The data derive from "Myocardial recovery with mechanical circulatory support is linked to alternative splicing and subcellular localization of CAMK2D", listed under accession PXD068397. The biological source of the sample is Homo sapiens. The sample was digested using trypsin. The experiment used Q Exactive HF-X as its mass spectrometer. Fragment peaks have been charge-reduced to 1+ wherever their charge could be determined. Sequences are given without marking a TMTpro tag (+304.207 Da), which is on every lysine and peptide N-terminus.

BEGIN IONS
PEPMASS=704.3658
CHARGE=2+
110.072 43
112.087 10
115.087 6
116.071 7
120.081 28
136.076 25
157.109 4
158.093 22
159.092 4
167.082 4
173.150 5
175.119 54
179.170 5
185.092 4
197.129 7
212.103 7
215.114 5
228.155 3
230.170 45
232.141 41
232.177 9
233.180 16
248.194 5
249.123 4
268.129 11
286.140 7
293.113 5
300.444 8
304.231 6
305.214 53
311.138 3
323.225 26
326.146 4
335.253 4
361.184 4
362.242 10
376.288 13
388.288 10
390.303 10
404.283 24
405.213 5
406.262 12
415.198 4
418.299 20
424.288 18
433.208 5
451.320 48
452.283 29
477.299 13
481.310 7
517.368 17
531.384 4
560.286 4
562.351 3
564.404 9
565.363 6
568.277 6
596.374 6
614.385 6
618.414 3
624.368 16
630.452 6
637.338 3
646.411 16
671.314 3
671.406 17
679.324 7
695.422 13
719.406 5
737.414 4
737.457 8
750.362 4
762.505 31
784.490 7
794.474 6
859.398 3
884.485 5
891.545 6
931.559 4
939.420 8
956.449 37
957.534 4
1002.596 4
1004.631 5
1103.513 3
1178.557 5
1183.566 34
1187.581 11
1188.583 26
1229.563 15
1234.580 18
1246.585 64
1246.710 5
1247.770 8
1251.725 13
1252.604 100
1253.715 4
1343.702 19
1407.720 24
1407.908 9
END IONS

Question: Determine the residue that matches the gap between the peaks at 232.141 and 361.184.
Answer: Gap 129.043: glutamate (E), residue mass 129.043.

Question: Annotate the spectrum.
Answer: y1 +R 175.12, y2 +G 232.14, y3 +E 361.18, y5 +FY 671.31, y7 +ST 859.40, y8 +P 956.45, b1 +F 452.28, b4 +PST 737.41, b5 +F 884.49, y1-H2O 157.11, y1-NH3 158.09, y2-NH3 215.11, y8-NH3 939.42, b4-H2O 719.41, a1 424.29, parent 1407.72, int. PST-H2O 268.13, int. PST 286.14, int. PSTF 433.21, R-NH3 immonium 112.09, F immonium 120.08, Y immonium 136.08, tag ion 305.21

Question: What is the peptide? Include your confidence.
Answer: FPSTFYEGR
Chance of being right: 99%
Other possibilities: n/a